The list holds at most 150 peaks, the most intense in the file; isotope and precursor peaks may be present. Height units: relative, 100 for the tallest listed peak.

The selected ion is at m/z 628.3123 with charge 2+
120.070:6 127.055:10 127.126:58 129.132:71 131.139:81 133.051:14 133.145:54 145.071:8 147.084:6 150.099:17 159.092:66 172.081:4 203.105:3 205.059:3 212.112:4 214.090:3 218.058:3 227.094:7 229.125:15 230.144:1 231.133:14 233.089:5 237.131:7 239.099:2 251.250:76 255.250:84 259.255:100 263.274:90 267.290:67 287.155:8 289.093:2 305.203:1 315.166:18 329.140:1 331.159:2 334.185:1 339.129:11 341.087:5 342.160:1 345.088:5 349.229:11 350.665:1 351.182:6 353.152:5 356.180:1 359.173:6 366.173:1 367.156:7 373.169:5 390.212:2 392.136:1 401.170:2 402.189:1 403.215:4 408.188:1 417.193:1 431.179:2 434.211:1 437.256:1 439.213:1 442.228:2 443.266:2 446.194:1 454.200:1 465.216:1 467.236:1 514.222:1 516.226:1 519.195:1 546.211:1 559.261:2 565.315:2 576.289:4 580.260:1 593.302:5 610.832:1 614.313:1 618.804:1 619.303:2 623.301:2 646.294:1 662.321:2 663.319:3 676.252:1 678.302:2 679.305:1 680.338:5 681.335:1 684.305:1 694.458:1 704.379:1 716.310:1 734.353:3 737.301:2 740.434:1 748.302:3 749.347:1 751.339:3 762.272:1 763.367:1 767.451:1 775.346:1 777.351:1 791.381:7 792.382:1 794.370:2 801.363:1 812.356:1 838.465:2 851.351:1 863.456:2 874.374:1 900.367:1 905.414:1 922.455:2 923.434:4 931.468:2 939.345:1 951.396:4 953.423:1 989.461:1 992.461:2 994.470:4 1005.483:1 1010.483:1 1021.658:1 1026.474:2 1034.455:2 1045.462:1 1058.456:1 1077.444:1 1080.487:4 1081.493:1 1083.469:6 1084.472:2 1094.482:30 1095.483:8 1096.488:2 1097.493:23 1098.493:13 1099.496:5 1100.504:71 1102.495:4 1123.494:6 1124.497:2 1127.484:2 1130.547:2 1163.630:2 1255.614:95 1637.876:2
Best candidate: (tmtpro)-C(cam)GASWGASR, good
Precursor error: +0.0 ppm; Explained intensity: 34%; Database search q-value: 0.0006; Neutral mass: 1254.610 Da; Order taken from the database: S8-R9
Ions assigned: [(390.212, "y4"), (576.289, "y5"), (663.319, "y6"), (734.353, "y7"), (791.381, "y8"), (593.302, "b3"), (680.338, "b4"), (923.434, "b6"), (994.470, "b7"), (559.261, "y5-17"), (646.294, "y6-17"), (359.173, "y7-17^2+"), (662.321, "b4-18"), (905.414, "b6-18"), (437.256, "a1"), (565.315, "a3"), (619.303, "parent-18^2+"), (1255.614, "parent"), (159.092, "immonium W"), (127.126, "tag reporter"), (129.132, "tag reporter"), (131.139, "tag reporter"), (133.145, "tag reporter"), (681.335, "b4 M+1"), (792.382, "y8 M+1")]

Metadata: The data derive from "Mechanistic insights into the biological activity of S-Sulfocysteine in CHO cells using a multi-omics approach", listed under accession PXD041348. Sample origin: Cricetulus griseus. Experimental condition: run type: fraction series; strain: CHO-K1 GS; material: cells; extract: tryptic peptides, high pH reversed-phase fraction; fraction: fraction 3. Proteolysis was carried out with trypsin. MS/MS acquired on timsTOF Pro.